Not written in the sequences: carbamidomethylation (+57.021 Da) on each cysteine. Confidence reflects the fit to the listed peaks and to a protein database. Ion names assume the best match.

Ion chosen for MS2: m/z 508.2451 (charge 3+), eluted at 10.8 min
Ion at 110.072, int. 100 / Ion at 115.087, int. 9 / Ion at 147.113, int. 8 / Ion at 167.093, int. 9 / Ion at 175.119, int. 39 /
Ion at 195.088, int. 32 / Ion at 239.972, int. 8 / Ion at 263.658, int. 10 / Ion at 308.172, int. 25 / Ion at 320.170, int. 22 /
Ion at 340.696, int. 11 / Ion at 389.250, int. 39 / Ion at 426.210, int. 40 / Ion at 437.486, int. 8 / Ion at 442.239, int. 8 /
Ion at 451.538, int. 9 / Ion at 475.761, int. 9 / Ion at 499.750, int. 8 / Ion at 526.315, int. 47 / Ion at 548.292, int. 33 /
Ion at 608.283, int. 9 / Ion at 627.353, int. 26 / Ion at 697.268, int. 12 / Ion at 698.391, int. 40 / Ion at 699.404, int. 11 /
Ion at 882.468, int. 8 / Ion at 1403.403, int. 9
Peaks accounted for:
- y1 +R, 175.119
- y3 +TL, 389.250
- y4 +H, 526.315
- y4^2+, 263.658
- y5 +T, 627.353
- y6 +A, 698.391
- y8^2+ +GQ, 442.239
- y9^2+ +D, 499.750
- y11^2+ +GC, 608.283
- y12^3+ +H, 451.538
- b3 +IGH, 308.172
- b7, 697.268
- y6-H2O^2+, 340.696
- internal GH-CO, 167.093
- internal GH, 195.088
- H immonium, 110.072
Best candidate: IGHGCDGQATHTLR
Match confidence: 99%
Also possible: none
Mods: only the fixed ones | Molecular formula: C61H99N23O21S | Share of listed intensity explained: 72% | Protein match: YncI copper-binding domain-containing protein (Pden_4444, A1BAG4) | Position in protein: 48-61 | Protein's organism: Paracoccus denitrificans | Observed mass: 1521.713 Da

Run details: The analysed material came from Paracoccus denitrificans PD1222. Recorded for this sample: strain: PD1222; material: cells; time: mid-exponential phase; extract: SDS lysate, tryptic peptides (SP3). Peptides were produced with trypsin as the protease. Instrument for these spectra: Q Exactive.